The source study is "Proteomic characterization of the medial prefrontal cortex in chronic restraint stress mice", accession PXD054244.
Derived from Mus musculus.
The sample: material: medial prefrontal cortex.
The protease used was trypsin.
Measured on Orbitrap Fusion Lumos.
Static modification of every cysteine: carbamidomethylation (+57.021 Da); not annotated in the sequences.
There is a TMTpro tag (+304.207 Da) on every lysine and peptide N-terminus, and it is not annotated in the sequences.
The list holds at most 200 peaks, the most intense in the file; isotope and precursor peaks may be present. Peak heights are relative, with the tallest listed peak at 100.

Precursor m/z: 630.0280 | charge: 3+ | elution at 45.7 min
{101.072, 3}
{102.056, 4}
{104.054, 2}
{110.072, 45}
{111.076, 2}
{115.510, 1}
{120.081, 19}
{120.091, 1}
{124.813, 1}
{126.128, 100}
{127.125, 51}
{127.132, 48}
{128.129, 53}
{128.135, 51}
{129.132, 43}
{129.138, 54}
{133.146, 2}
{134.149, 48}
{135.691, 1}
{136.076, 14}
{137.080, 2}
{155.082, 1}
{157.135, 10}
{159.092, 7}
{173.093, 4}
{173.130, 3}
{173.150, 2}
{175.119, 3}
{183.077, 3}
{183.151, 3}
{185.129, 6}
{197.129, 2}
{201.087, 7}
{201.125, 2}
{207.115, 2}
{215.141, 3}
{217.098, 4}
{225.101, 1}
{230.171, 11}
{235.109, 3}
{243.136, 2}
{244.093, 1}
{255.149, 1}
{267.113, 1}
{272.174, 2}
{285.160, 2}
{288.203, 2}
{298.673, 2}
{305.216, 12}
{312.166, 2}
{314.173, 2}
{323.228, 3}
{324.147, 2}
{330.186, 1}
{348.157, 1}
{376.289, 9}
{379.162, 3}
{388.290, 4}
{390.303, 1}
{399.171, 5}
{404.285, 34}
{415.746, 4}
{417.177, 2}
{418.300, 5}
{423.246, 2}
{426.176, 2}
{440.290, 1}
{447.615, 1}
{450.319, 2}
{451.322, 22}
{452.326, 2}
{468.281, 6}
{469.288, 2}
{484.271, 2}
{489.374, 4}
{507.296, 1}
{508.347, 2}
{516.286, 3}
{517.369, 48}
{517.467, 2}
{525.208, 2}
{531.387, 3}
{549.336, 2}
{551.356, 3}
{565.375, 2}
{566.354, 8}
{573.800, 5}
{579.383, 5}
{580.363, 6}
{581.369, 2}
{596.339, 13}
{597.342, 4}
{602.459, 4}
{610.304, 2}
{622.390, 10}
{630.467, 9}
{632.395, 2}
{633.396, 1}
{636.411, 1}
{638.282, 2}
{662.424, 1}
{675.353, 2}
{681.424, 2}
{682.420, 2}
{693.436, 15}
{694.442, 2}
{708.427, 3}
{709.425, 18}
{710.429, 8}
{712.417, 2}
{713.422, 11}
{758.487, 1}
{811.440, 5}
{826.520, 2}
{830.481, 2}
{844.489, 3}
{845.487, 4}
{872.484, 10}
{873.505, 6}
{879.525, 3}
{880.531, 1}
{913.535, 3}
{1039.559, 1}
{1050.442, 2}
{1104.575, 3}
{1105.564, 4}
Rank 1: YQLYHWLEK 0.99
PTMs: only the fixed ones; Formula: C79[13C]14H136N16[15N]4O21; Calculated monoisotopic mass: 1887.0540 Da; Matched intensity: 64%; Backbone bonds with an ion: 8 of 8; Taxon: Mus musculus; Observed mass: 1887.062 Da; Residues whose order the peaks leave open: none
Fragment matches:
immonium Q: 101.072
immonium E: 102.056
immonium H: 110.072
immonium H isotope: 111.076
reporter ion: 126.128
reporter ion: 127.125
reporter ion: 127.132
reporter ion: 128.129
reporter ion: 128.135
reporter ion: 129.132
reporter ion: 129.138
reporter ion: 133.146
reporter ion: 134.149
immonium Y: 136.076
immonium Y isotope: 137.080
immonium W: 159.092
tag ion: 305.216
a1: 440.290
y1: 451.322
y1 isotope: 452.326
b1: 468.281
b1 isotope: 469.288
y2: 580.363
y2 isotope: 581.369
b2: 596.339
b2 isotope: 597.342
a3: 681.424
y3: 693.436
y3 isotope: 694.442
b3: 709.425
b3 isotope: 710.429
a4: 844.489
b4: 872.484
y4: 879.525
y4 isotope: 880.531